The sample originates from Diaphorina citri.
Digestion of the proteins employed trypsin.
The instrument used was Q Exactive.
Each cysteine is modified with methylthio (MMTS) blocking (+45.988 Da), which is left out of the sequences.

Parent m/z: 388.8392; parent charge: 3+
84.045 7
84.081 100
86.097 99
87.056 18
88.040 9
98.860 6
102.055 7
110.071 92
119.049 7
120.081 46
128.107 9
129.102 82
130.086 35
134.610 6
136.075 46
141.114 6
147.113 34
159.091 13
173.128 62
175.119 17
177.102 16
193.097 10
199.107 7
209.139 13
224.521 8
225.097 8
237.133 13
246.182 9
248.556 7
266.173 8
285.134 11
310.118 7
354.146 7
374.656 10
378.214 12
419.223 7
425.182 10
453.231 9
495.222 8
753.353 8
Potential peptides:
  SIDTHDTCVK (probable)
Mods: only the fixed ones | Elemental formula: C46H77N13O18S2 | Calculated mass: 1163.4951 Da | Precursor mass error: +0.6 ppm | Matched intensity: 61% | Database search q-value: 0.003 | Source protein: Uncharacterized protein LOC103508946 isoform X1 (LOC103508946, A0A1S3D0K9) | Position in protein: 66-75 | Organism: Diaphorina citri | Stretches of unproven order: S1-D3, H5-C8
Peak labels: 84.081 = immonium K-17, 86.097 = immonium L/I, 88.040 = immonium D, 110.071 = immonium H, 129.102 = y1-18, 130.086 = y1-17, 147.113 = y1, 173.128 = a2, 246.182 = y2, 374.656 = y6^2, 425.182 = y7^2